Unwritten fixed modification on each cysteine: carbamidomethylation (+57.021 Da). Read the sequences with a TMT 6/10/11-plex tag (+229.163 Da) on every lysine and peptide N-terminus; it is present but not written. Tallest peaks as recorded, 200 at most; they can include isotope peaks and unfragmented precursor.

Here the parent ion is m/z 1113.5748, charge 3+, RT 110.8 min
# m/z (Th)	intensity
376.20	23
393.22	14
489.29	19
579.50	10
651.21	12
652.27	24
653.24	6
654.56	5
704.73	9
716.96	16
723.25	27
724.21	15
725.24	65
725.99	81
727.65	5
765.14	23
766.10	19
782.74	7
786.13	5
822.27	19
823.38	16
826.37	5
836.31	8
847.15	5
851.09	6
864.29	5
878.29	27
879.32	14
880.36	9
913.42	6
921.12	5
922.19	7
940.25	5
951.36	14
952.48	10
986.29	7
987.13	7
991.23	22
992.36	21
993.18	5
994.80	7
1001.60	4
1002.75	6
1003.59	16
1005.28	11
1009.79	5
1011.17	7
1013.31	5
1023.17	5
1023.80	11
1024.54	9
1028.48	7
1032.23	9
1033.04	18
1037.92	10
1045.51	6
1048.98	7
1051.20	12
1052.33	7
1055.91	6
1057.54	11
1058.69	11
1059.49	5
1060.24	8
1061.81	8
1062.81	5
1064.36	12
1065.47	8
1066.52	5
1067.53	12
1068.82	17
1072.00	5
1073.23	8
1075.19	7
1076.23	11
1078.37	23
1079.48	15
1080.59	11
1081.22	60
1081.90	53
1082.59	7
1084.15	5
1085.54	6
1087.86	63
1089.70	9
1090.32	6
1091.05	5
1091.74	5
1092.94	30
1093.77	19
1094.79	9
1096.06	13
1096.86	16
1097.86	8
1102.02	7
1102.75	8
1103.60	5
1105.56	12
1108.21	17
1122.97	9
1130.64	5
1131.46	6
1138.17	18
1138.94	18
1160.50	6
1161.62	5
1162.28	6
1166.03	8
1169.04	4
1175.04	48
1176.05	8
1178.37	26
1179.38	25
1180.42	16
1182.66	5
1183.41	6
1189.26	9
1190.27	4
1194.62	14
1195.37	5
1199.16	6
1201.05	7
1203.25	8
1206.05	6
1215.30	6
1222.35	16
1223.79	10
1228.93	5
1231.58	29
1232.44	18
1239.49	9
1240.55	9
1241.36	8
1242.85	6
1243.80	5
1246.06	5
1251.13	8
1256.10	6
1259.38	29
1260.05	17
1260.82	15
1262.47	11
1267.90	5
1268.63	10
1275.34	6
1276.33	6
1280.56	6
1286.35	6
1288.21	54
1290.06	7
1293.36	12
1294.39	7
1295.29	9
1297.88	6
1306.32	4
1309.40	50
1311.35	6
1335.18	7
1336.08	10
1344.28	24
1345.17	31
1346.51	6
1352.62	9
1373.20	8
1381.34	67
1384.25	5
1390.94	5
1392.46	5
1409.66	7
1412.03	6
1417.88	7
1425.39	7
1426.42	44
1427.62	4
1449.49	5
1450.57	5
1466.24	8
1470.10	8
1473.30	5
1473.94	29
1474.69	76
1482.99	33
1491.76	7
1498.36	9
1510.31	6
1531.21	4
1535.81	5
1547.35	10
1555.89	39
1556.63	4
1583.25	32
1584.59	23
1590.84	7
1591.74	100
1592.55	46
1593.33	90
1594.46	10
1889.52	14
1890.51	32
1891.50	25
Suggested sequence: YWGEIISQQYNYDRDNIEVAYLK, firm, 99%
Modified residues: only the fixed ones | Elemental formula: C148[13C]8H230N34[15N]2O45 | Precursor mass error: +0.0 ppm | Intensity explained: 14% | Cleavages seen: 14 of 22 | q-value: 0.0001 | Protein match: Insulin-degrading enzyme (Ide, Q9JHR7) | Taxon: Mus musculus | Precursor neutral mass: 3337.703 Da | Order taken from the database: E4-I5, S7-Q8, Q9-R14, V19-A20
Fragment assignments: y1 (376.20) | y2 (489.29) | y3 (652.27) | y15^2 (1067.53) | y17^2 (1175.04) | y18^2 (1231.58) | y20^2 (1352.62) | b1 (393.22) | b2 (579.50) | b5 (878.29) | b14^2 (1023.80) | b15^2 (1081.22) | b16^2 (1138.17) | b17^2 (1194.62) | b18^2 (1259.38) | b20^2 (1344.28) | y3 isotope (653.24) | b5 isotope (879.32)

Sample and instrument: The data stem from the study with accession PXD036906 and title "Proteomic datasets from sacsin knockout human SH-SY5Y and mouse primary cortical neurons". The sample originates from Mus musculus. The digesting enzyme was trypsin. Ion dissociation was performed by CID. MS2 resolution: low (0.5 m/z tolerance).